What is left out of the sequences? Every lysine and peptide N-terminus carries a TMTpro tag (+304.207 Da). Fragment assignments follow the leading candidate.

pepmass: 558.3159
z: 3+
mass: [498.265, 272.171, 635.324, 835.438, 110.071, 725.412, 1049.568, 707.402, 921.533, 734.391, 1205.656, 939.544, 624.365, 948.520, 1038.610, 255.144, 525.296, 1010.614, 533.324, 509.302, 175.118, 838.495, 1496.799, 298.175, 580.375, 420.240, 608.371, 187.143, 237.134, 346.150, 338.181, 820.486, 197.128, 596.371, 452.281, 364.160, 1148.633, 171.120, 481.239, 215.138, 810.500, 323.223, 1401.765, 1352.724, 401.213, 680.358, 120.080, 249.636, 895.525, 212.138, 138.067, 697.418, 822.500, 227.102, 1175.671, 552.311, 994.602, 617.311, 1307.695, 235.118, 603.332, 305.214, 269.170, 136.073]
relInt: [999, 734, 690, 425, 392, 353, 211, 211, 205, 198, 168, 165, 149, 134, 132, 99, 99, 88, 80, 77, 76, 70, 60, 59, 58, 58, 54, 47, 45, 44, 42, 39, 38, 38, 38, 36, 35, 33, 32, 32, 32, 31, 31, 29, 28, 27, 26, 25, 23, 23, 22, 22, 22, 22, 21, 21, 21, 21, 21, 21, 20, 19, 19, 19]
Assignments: none
Top candidate: no reliable match

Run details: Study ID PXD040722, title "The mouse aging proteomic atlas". The sample material stems from Mus musculus. Experimental condition: strain: C57BL/6J; genotype: wild type; mixed in run: ages 6, 15, 24 and 30 months. The proteins were cleaved with trypsin. The peptides were measured on Orbitrap Fusion Lumos.